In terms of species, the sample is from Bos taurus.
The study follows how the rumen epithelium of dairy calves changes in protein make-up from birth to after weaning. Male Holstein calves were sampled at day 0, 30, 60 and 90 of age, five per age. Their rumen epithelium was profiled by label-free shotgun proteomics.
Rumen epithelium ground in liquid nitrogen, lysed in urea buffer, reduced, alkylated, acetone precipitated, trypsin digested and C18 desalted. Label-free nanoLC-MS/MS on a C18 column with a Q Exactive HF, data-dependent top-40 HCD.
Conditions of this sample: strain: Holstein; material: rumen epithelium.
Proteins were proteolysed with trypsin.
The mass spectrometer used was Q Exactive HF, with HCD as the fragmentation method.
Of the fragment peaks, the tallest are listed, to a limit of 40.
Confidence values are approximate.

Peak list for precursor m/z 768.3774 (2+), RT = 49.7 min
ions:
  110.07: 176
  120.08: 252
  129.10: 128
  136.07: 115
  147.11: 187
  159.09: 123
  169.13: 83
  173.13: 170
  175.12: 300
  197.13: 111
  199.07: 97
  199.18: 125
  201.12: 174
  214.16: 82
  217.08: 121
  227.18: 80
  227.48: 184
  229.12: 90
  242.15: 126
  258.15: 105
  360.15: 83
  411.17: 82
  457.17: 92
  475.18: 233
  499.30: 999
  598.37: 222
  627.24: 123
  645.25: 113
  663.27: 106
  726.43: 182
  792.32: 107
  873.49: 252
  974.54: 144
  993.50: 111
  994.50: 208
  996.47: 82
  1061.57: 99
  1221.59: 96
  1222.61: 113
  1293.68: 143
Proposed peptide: [Gln->pyro-Glu]-QFTDSTFQVPVQR (99%)
Molecular formula: C69H102N18O22
Intensity explained: 56%
From protein: ferroxidase (CP, A0AAA9T0U0)
Location: 776-788
Species: Bos taurus
Matched peaks:
* 175.12 = y1
* 499.30 = y4
* 598.37 = y5
* 726.43 = y6
* 873.49 = y7
* 974.54 = y8
* 1061.57 = y9
* 360.15 = b3
* 475.18 = b4
* 663.27 = b6
* 457.17 = b4-H2O
* 645.25 = b6-H2O
* 792.32 = b7-H2O
* 169.13 = int VP-CO
* 197.13 = int VP
* 199.07 = int TD-H2O
* 217.08 = int TD
* 120.08 = imm F